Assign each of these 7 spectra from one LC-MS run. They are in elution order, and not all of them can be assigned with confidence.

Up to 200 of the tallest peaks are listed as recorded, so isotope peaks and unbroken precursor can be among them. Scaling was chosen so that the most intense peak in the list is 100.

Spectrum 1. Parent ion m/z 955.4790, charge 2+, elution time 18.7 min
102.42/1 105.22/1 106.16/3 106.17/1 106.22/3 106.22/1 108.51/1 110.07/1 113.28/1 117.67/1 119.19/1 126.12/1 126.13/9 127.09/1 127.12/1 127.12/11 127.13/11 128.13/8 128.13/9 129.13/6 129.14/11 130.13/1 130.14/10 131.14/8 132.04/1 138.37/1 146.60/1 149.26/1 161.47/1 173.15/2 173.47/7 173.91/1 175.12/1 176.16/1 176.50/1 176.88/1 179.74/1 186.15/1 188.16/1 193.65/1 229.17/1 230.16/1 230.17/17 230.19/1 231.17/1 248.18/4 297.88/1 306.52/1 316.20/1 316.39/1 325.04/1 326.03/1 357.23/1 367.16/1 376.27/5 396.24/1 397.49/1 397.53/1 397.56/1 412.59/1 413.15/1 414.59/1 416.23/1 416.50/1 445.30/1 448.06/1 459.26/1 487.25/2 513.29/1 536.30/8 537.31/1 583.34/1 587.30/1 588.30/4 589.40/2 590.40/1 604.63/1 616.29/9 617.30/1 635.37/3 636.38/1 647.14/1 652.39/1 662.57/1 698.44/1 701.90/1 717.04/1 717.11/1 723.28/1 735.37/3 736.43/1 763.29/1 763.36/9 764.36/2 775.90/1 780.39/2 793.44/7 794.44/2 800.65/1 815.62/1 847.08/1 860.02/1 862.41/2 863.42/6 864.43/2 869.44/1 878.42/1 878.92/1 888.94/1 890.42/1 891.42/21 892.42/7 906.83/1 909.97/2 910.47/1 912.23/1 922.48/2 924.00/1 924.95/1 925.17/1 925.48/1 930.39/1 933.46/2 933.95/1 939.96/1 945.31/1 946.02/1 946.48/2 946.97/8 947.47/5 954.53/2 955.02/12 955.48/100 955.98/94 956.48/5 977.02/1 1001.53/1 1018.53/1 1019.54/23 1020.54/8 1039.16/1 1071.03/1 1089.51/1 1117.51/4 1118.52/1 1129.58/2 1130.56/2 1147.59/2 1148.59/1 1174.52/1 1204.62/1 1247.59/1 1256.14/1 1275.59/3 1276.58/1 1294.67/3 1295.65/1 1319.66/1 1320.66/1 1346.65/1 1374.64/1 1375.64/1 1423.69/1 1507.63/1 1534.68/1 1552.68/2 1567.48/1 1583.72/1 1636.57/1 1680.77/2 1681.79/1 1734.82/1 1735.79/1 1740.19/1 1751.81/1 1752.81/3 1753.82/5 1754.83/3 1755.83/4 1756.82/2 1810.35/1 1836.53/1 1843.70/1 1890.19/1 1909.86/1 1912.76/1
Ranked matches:
1. (tmt)-PC(cam)EFQPEGTVC(cam)K(tmt) | 99%
Modified residues: a TMT 6/10/11-plex tag on the N-terminus, carbamidomethylation on C2, carbamidomethylation on C11 and a TMT 6/10/11-plex tag on K12; Bonds covered: 11 of 11; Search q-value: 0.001; Organism: Chaetomium thermophilum
Peak labels: 126.12 reporter ion | 126.13 reporter ion | 127.12 reporter ion | 127.12 reporter ion | 127.13 reporter ion | 128.13 reporter ion | 128.13 reporter ion | 129.13 reporter ion | 129.14 reporter ion | 130.13 reporter ion | 130.14 reporter ion | 131.14 reporter ion | 230.17 whole tag | 231.17 whole tag isotope | 376.27 y1 | 459.26 a2 | 487.25 b2 | 536.30 y2 | 537.31 y2 isotope | 588.30 a3 | 616.29 b3 | 617.30 b3 isotope | 635.37 y3 | 636.38 y3 isotope | 735.37 a4 | 736.43 y4 | 763.36 b4 | 764.36 b4 isotope | 793.44 y5 | 794.44 y5 isotope | 863.42 a5 | 864.43 a5 isotope | 891.42 b5 | 892.42 b5 isotope | 922.48 y6 | 946.48 precursor-18^2 | 946.97 precursor-17^2 | 947.47 precursor-17^2 isotope | 955.48 precursor^2 | 955.98 precursor^2 isotope | 956.48 precursor^2 2nd isotope | 1001.53 y7-18 | 1019.54 y7 | 1020.54 y7 isotope | 1117.51 b7 | 1118.52 b7 isotope | 1129.58 y8-18 | 1130.56 y8-17 | 1147.59 y8 | 1148.59 y8 isotope | 1174.52 b8 | 1247.59 a9 | 1275.59 b9 | 1294.67 y9 | 1346.65 a10 | 1374.64 b10 | 1375.64 b10 isotope | 1423.69 y10 | 1534.68 b11 | 1583.72 y11

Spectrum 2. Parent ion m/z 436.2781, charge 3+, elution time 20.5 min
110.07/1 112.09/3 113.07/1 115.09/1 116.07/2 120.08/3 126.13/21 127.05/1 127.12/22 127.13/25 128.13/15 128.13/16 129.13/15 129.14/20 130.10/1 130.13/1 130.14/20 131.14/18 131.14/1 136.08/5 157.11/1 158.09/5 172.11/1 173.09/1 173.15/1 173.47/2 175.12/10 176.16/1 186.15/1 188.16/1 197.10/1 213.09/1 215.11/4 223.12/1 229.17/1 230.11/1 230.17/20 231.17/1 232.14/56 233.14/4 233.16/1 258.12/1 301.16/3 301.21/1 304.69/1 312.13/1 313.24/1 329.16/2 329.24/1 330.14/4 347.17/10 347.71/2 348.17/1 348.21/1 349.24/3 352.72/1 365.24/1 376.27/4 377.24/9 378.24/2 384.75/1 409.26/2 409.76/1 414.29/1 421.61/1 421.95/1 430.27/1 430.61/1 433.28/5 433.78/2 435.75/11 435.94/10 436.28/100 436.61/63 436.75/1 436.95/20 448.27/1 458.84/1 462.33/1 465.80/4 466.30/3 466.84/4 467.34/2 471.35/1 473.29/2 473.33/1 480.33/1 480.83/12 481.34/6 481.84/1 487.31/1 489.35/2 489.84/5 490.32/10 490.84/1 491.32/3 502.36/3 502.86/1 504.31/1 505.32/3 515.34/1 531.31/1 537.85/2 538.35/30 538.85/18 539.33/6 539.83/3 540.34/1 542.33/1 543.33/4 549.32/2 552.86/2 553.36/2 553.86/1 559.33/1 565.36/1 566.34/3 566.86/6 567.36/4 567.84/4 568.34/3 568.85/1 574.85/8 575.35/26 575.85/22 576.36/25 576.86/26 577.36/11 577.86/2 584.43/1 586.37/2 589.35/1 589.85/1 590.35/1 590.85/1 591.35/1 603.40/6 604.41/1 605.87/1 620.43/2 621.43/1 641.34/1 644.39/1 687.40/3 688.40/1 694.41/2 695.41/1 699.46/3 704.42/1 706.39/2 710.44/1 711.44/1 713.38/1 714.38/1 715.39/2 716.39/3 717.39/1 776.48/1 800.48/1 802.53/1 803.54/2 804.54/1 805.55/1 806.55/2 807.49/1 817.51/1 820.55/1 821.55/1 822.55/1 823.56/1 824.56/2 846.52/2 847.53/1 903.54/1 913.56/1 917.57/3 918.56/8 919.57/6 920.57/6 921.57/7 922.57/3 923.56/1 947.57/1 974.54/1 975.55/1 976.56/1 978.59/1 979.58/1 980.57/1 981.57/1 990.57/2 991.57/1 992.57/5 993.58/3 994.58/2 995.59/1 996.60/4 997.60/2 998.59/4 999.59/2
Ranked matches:
1. (tmt)-FLLK(tmt)N(deam)GR | 99%
Modified residues: a TMT 6/10/11-plex tag on the N-terminus, a TMT 6/10/11-plex tag on K4 and deamidation on N5; Bonds covered: 6 of 6; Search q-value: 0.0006; Organism: Chaetomium thermophilum
Peak labels: 112.09 imm(R-17) | 120.08 imm(F) | 126.13 reporter ion | 127.12 reporter ion | 127.13 reporter ion | 128.13 reporter ion | 128.13 reporter ion | 129.13 reporter ion | 129.14 reporter ion | 130.13 reporter ion | 130.14 reporter ion | 131.14 reporter ion | 131.14 reporter ion | 157.11 y1-18 | 158.09 y1-17 | 175.12 y1 | 215.11 y2-17 | 230.17 whole tag | 231.17 whole tag isotope | 232.14 y2 | 233.14 y2 isotope | 329.16 y3-18 | 330.14 y3-17 | 347.17 y3 | 348.17 y3 isotope | 349.24 a1 | 352.72 y4^2 | 377.24 b1 | 378.24 b1 isotope | 409.26 y5^2 | 409.76 y5^2 isotope | 430.27 precursor-18^3 | 430.61 precursor-18^3 isotope | 436.28 precursor^3 | 436.61 precursor^3 isotope | 436.95 precursor^3 2nd isotope | 462.33 a2 | 465.80 y6^2 | 466.30 y6^2 isotope | 471.35 int. LK(tmt) | 473.29 int. K(tmt)N(deam) | 480.83 b4^2 | 481.34 b4^2 isotope | 481.84 b4^2 2nd isotope | 490.32 b2 | 491.32 b2 isotope | 538.35 b5^2 | 538.85 b5^2 isotope | 566.86 b6^2 | 567.36 b6^2 isotope | 584.43 int. LLK(tmt) | 586.37 int. LK(tmt)N(deam) | 603.40 b3 | 604.41 b3 isotope | 687.40 y4-17 | 688.40 y4-17 isotope | 699.46 int. LLK(tmt)N(deam) | 704.42 y4 | 800.48 y5-17 | 817.51 y5 | 913.56 y6-17

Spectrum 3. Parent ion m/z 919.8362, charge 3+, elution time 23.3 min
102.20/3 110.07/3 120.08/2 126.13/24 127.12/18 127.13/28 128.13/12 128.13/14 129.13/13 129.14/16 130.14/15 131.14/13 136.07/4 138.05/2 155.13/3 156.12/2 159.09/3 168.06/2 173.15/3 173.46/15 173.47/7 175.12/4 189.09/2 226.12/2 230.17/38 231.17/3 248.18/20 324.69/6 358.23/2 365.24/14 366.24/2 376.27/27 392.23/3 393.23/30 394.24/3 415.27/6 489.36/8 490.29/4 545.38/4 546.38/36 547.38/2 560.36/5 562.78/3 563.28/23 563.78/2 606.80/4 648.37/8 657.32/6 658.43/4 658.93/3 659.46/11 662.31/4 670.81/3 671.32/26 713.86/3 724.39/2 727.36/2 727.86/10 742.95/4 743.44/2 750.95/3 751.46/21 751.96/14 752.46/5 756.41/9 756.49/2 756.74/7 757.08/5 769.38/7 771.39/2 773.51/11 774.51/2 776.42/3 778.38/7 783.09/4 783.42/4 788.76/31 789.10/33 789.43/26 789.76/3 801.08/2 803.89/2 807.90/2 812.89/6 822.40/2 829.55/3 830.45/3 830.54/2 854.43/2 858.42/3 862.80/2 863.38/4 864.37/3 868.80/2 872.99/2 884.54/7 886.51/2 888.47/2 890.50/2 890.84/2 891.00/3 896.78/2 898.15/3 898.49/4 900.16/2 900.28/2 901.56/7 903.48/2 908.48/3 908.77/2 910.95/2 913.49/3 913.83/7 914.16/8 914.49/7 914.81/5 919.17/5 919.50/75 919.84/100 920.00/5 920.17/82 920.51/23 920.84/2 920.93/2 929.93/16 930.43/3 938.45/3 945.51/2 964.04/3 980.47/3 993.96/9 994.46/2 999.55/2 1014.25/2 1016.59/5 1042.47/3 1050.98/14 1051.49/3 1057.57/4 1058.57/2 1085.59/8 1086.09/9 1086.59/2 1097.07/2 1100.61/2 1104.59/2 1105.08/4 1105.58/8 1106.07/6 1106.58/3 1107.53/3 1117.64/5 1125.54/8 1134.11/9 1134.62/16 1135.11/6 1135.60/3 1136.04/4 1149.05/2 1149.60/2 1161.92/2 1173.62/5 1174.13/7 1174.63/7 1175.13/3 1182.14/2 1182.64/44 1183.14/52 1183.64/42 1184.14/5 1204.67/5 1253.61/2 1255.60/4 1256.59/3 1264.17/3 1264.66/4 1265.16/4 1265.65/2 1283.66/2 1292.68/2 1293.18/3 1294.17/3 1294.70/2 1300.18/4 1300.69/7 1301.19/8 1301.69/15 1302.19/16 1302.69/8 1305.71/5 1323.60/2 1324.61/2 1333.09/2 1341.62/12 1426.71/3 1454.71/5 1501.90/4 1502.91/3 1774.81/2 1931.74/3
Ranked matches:
1. (tmt)-YPPGWFYDGEK(tmt)EIRPSK(tmt) with an M+1 precursor | 99%
Modified residues: a TMT 6/10/11-plex tag on the N-terminus, a TMT 6/10/11-plex tag on K11 and a TMT 6/10/11-plex tag on K17; Bonds covered: 10 of 16; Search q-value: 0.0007; Organism: Chaetomium thermophilum
Peak labels: 120.08 imm(F) | 126.13 reporter ion | 127.12 reporter ion | 127.13 reporter ion | 128.13 reporter ion | 128.13 reporter ion | 129.13 reporter ion | 129.14 reporter ion | 130.14 reporter ion | 131.14 reporter ion | 136.07 imm(Y) | 159.09 imm(W) | 230.17 whole tag | 231.17 whole tag isotope | 365.24 a1 | 366.24 a1 isotope | 376.27 y1 | 393.23 b1 | 394.24 b1 isotope | 415.27 y5^2 | 490.29 b2 | 560.36 y3 | 658.43 y7^2 | 658.93 y7^2 isotope | 742.95 y9-17^2 | 743.44 y9-17^2 isotope | 751.46 y9^2 | 751.96 y9^2 isotope | 752.46 y9^2 2nd isotope | 756.41 y15^3 | 756.74 y15^3 isotope | 757.08 y15^3 2nd isotope | 788.76 y16^3 | 789.10 y16^3 isotope | 789.43 y16^3 2nd isotope | 789.76 y16^3 3rd isotope | 829.55 y5 | 830.45 b5 | 830.54 y5 isotope | 890.50 y11^2 | 891.00 y11^2 isotope | 913.49 precursor-18^3 | 913.83 precursor-17^3 | 914.16 precursor-17^3 isotope | 914.49 precursor-17^3 2nd isotope | 919.50 precursor^3 | 919.84 precursor^3 isotope | 920.17 precursor^3 2nd isotope | 920.51 precursor^3 3rd isotope | 964.04 y12^2 | 1085.59 y14^2 | 1086.09 y14^2 isotope | 1086.59 y14^2 2nd isotope | 1134.11 y15^2 | 1134.62 y15^2 isotope | 1173.62 y16-18^2 | 1174.13 y16-18^2 isotope | 1174.63 y16-18^2 2nd isotope | 1175.13 y16-18^2 3rd isotope | 1182.64 y16^2 | 1183.14 y16^2 isotope | 1183.64 y16^2 2nd isotope | 1184.14 y16^2 3rd isotope | 1255.60 b8 | 1501.90 y9 | 1502.91 y9 isotope

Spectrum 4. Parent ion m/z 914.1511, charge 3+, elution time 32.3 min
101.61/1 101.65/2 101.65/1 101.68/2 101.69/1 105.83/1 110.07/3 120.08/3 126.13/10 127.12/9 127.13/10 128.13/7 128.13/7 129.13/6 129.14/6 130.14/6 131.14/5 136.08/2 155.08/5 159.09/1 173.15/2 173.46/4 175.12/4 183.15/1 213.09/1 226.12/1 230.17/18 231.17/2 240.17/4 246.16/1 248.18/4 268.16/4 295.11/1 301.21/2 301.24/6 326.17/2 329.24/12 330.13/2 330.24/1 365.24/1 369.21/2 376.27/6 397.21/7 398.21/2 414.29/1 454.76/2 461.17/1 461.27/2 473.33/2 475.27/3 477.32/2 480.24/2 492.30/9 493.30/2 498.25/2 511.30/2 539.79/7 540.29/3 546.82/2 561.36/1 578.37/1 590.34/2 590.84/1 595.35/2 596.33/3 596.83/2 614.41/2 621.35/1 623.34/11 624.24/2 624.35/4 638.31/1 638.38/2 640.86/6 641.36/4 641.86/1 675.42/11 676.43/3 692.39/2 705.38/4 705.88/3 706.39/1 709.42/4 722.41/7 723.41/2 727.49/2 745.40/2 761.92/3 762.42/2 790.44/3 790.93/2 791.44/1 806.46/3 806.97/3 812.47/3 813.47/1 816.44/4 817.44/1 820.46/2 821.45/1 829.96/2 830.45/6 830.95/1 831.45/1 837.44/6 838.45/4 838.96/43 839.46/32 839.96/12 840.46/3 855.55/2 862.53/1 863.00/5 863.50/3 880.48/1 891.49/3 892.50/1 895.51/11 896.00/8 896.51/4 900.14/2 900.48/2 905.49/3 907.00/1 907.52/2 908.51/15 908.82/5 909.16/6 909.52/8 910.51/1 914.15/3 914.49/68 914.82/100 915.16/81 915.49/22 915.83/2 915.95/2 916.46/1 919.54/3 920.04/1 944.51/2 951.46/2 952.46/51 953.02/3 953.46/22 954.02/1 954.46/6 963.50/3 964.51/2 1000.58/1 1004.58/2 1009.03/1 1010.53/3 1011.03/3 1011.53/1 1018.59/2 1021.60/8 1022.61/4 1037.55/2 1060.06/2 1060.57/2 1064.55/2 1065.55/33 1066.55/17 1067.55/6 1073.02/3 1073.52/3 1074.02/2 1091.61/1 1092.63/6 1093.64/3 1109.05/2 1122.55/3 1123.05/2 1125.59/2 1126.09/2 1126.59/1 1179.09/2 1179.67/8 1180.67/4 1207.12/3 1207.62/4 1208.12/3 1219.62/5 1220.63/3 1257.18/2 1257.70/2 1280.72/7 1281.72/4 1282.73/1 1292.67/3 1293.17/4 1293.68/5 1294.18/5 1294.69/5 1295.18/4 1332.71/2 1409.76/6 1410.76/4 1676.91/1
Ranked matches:
1. (tmt)-VYMVDDIPGIETSALAQAYARAR with an M+1 precursor | 90%
Modified residues: a TMT 6/10/11-plex tag on the N-terminus; Bonds covered: 11 of 22; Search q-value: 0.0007; Organism: Chaetomium thermophilum
Peak labels: 126.13 reporter ion | 127.12 reporter ion | 127.13 reporter ion | 128.13 reporter ion | 128.13 reporter ion | 129.13 reporter ion | 129.14 reporter ion | 130.14 reporter ion | 131.14 reporter ion | 136.08 imm(Y) | 175.12 y1 | 230.17 whole tag | 231.17 whole tag isotope | 246.16 y2 | 268.16 int. IPG | 301.24 a1 | 326.17 int. DIP | 329.24 b1 | 330.13 int. VDD | 330.24 b1 isotope | 397.21 int. PGIE | 398.21 int. PGIE isotope | 461.17 int. MVDD | 492.30 b2 | 493.30 b2 isotope | 498.25 int. PGIET | 595.35 a3 | 623.34 b3 | 624.35 b3 isotope | 722.41 b4 | 723.41 b4 isotope | 837.44 b5 | 838.45 b5 isotope | 952.46 b6 | 953.46 b6 isotope | 954.46 b6 2nd isotope | 1037.55 a7 | 1065.55 b7 | 1066.55 b7 isotope | 1067.55 b7 2nd isotope | 1219.62 b9 | 1220.63 b9 isotope | 1332.71 b10

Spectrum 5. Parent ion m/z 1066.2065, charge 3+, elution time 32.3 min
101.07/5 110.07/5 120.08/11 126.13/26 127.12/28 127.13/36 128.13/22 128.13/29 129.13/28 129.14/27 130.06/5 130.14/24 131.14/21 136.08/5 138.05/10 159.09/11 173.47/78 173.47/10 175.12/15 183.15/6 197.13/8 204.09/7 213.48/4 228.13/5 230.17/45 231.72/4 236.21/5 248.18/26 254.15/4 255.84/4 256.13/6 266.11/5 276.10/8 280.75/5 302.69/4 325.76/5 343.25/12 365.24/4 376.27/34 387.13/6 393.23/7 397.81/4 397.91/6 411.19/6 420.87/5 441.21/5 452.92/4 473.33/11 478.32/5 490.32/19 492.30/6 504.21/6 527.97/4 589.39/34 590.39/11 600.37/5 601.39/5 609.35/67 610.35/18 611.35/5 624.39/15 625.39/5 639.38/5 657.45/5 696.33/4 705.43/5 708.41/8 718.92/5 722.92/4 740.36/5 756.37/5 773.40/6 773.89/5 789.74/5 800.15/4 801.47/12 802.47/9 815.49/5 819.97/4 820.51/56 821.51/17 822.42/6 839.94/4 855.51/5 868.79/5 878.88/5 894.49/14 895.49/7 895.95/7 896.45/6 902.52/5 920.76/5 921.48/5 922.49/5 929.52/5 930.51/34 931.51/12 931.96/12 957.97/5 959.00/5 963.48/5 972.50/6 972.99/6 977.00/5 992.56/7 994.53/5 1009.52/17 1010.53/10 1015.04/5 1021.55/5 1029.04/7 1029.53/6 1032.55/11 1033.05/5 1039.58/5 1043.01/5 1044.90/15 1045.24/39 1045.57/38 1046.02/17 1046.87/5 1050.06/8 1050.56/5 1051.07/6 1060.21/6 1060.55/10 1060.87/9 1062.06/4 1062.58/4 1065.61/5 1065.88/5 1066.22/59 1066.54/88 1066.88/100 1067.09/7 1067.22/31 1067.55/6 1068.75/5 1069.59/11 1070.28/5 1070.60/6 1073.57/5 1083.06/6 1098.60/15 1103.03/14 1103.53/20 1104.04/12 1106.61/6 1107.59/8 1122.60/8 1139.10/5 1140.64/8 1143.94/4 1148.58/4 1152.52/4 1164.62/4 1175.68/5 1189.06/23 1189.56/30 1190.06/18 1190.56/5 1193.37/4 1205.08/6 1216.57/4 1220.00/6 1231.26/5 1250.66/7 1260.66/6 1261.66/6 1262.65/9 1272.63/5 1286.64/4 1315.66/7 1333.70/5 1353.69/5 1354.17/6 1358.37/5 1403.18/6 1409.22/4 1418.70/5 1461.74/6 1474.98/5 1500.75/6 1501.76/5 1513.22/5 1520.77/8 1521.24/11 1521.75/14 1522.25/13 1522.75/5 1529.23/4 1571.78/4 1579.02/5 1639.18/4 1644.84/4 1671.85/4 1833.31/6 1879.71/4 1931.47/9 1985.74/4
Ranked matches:
1. (tmt)-LFVPDEPASEGEAVQM(ox)QLDWVPHSLR with an M+1 precursor | 98%
Modified residues: a TMT 6/10/11-plex tag on the N-terminus and oxidation on M16; Bonds covered: 15 of 25; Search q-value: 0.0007; Organism: Chaetomium thermophilum
Peak labels: 101.07 imm(Q) | 110.07 imm(H) | 120.08 imm(F) | 126.13 reporter ion | 127.12 reporter ion | 127.13 reporter ion | 128.13 reporter ion | 128.13 reporter ion | 129.13 reporter ion | 129.14 reporter ion | 130.14 reporter ion | 131.14 reporter ion | 159.09 imm(W) | 175.12 y1 | 230.17 whole tag | 256.13 int. PAS | 343.25 b1 | 490.32 b2 | 504.21 int. M(ox)QLD | 589.39 b3 | 590.39 b3 isotope | 609.35 y5 | 610.35 y5 isotope | 708.41 y6 | 801.47 b5 | 802.47 b5 isotope | 894.49 y7 | 895.49 y7 isotope | 902.52 a6 | 930.51 b6 | 931.51 b6 isotope | 1009.52 y8 | 1010.53 y8 isotope | 1098.60 b8 | 1122.60 y9 | 1189.06 y21-18^2 | 1189.56 y21-18^2 isotope | 1190.06 y21-18^2 2nd isotope | 1190.56 y21-18^2 3rd isotope | 1250.66 y10 | 1333.70 y11-64 | 1353.69 b11-18 | 1500.75 b12 | 1501.76 b12 isotope | 1571.78 b13

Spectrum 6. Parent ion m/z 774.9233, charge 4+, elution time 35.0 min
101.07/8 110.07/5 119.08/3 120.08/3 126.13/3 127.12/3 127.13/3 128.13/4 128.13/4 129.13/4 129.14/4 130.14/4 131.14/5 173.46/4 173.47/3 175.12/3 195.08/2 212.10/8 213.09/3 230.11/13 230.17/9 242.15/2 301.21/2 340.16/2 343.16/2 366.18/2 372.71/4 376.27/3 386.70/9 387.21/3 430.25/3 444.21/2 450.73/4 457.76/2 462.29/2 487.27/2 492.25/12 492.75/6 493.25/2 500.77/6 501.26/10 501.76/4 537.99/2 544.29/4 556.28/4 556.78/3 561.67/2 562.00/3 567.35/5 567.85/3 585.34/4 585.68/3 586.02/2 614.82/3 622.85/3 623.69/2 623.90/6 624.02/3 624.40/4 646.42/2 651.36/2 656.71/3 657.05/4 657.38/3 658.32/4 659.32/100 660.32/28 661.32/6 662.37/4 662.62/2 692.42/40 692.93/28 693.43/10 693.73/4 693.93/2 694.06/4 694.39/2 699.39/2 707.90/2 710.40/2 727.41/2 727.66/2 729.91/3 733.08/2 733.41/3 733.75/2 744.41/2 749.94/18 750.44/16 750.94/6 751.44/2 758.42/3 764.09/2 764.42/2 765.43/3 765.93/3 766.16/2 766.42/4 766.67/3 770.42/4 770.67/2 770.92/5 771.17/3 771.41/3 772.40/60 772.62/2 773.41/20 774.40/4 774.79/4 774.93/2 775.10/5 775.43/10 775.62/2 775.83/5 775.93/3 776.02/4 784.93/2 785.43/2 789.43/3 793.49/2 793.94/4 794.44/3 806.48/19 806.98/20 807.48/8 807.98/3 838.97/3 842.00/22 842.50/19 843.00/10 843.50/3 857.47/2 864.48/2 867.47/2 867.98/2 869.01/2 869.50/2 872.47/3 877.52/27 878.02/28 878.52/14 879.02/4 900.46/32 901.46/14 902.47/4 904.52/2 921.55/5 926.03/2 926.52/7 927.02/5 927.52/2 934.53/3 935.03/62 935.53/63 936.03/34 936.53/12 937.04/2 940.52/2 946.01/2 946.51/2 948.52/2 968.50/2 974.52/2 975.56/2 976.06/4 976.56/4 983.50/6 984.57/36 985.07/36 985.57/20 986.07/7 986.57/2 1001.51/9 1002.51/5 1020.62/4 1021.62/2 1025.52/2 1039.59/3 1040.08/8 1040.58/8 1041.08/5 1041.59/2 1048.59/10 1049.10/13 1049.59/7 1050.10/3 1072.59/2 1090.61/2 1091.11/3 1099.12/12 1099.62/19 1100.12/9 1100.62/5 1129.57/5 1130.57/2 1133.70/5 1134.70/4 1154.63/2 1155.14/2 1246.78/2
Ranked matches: no peptide assigned

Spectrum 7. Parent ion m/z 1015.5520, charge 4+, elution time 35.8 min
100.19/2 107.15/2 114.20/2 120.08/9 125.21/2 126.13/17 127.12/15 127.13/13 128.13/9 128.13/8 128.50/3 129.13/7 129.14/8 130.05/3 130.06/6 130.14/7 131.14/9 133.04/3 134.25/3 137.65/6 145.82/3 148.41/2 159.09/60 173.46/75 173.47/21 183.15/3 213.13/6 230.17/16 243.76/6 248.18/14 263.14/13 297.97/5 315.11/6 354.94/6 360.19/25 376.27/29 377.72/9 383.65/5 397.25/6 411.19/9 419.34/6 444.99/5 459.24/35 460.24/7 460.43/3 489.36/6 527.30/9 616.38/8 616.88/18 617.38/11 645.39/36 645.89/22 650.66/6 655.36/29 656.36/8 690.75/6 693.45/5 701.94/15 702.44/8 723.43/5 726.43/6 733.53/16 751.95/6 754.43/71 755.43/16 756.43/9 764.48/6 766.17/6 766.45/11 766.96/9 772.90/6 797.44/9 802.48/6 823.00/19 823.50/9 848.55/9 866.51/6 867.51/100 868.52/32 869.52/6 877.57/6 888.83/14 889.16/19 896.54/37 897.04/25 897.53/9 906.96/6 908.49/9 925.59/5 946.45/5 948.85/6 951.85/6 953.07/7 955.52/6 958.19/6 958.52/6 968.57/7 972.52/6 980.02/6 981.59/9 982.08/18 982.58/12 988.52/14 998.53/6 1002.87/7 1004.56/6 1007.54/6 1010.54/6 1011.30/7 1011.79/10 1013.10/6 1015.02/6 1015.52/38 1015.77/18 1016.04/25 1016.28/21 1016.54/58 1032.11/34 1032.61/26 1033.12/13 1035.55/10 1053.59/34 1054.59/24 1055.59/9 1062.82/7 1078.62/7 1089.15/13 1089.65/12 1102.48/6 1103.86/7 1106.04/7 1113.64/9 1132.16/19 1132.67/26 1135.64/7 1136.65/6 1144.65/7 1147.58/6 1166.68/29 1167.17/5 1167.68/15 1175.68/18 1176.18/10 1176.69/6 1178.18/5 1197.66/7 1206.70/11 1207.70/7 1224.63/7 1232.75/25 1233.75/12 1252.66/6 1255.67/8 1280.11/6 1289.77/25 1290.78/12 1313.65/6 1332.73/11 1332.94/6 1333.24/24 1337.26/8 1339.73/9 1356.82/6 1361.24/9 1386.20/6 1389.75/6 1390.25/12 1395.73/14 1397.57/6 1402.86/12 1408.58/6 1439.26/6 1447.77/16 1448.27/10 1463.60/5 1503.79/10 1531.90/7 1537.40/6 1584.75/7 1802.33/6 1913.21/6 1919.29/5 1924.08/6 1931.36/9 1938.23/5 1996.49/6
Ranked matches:
1. (tmt)-NDPVVLWLN(deam)GGPGC(cam)SSLTGLFLELGPSSIDK(tmt)K(tmt) | 90%
Modified residues: a TMT 6/10/11-plex tag on the N-terminus, deamidation on N9, carbamidomethylation on C14, a TMT 6/10/11-plex tag on K31 and a TMT 6/10/11-plex tag on K32; Bonds covered: 23 of 31; Organism: Chaetomium thermophilum
Peak labels: 120.08 imm(F) | 126.13 reporter ion | 127.12 reporter ion | 127.13 reporter ion | 128.13 reporter ion | 128.13 reporter ion | 129.13 reporter ion | 129.14 reporter ion | 130.14 reporter ion | 131.14 reporter ion | 133.04 imm(C(cam)) | 159.09 imm(W) | 230.17 whole tag | 315.11 int. PGC(cam) | 376.27 y1 | 459.24 b2 | 460.24 b2 isotope | 616.88 y7^2 | 617.38 y7^2 isotope | 645.39 y8^2 | 645.89 y8^2 isotope | 655.36 b4 | 701.94 y9^2 | 702.44 y9^2 isotope | 726.43 a5 | 733.53 y2 | 754.43 b5 | 755.43 b5 isotope | 756.43 b5 2nd isotope | 766.45 y10^2 | 766.96 y10^2 isotope | 823.00 y11^2 | 823.50 y11^2 isotope | 848.55 y3 | 867.51 b6 | 868.52 b6 isotope | 869.52 b6 2nd isotope | 888.83 y21^3 | 889.16 y21^3 isotope | 896.54 y12^2 | 897.04 y12^2 isotope | 897.53 y12^2 2nd isotope | 953.07 y13^2 | 981.59 y14^2 | 982.08 y14^2 isotope | 982.58 y14^2 2nd isotope | 1002.87 y25^3 | 1011.30 precursor-17^4 | 1032.11 y15^2 | 1032.61 y15^2 isotope | 1033.12 y15^2 2nd isotope | 1053.59 b7 | 1054.59 b7 isotope | 1055.59 b7 2nd isotope | 1132.16 y17^2 | 1132.67 y17^2 isotope | 1166.68 b8 | 1167.68 b8 isotope | 1175.68 y18^2 | 1176.18 y18^2 isotope | 1176.69 y18^2 2nd isotope | 1232.75 y7 | 1233.75 y7 isotope | 1289.77 y8 | 1290.78 y8 isotope | 1332.73 y21^2 | 1333.24 y21^2 isotope | 1361.24 y22^2 | 1389.75 y23^2 | 1390.25 y23^2 isotope | 1395.73 b11 | 1402.86 y9 | 1531.90 y10

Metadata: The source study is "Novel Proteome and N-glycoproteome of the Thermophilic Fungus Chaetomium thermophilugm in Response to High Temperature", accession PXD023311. The sample was taken from Thermochaetoides thermophila. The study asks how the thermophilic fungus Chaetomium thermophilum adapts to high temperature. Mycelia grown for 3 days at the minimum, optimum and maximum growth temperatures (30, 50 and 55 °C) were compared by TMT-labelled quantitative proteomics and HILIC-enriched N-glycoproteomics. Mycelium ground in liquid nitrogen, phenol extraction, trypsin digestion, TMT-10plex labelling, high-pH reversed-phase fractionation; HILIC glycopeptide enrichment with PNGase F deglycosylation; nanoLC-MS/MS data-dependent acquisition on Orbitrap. The sample: strain: CGMCC 3.17990; material: mycelium; medium: CCM medium; time: 3 days growth; temperature: 30, 50 and 55 °C mixed in one TMT set; fraction: 14. The protein sample was treated with trypsin for digestion. Instrument = Q Exactive Plus; fragmentation = HCD.